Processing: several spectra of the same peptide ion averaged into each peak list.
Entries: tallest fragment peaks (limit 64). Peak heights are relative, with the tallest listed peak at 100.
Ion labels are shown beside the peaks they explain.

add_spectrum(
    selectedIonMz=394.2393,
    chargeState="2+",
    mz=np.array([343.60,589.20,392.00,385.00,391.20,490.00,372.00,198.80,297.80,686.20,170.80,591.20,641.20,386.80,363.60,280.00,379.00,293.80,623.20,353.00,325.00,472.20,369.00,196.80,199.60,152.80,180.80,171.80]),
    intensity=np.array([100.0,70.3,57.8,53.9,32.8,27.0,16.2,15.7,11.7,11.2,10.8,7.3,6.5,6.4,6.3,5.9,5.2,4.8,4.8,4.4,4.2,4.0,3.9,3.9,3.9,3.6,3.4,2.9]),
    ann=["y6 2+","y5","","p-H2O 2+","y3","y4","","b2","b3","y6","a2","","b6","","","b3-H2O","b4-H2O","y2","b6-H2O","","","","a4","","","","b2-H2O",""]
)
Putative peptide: TPVVPFK (99%)
Modifications: none | Monoisotopic mass: 786.4640 Da | Share of listed intensity explained: 75% | Bonds covered: 6 of 6 | Order not fixed by the main ion series: none

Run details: Sample source (organism): Danio rerio. Ions fragmented via CID. Fragments were measured at unit resolution, so match them within 0.5 m/z.